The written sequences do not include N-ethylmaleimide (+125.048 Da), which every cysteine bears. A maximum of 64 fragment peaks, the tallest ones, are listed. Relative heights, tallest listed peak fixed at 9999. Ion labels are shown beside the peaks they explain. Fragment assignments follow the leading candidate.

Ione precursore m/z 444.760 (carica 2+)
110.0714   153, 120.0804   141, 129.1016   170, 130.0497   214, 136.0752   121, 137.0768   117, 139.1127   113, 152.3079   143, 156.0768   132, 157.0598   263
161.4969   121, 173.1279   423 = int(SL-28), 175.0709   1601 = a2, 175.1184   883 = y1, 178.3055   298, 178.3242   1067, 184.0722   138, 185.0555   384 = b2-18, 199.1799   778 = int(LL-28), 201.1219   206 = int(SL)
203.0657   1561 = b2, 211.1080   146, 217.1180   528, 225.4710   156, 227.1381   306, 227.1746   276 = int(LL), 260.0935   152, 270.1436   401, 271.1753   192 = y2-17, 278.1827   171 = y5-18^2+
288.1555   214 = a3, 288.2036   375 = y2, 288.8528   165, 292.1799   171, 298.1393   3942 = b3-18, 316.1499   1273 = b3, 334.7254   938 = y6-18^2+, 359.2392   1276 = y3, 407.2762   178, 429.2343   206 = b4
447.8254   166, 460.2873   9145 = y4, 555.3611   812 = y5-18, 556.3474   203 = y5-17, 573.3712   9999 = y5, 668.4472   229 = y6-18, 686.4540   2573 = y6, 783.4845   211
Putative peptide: DSLLTALR 0.99
Elemental formula: C38H69N11O13
Monoisotopic mass: 887.5076 Da
Bond coverage: 6 of 7
Observed mass: 887.505 Da
Order taken from the database: D1-S2

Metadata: Species listed for the study: Yarrowia lipolytica and Rhodotorula toruloides. Conditions of this sample: strain: IFO0880; material: cells; method: label-free data-dependent acquisition, Orbitrap Fusion Lumos. Digestion of the proteins employed trypsin. Fragmentation: HCD.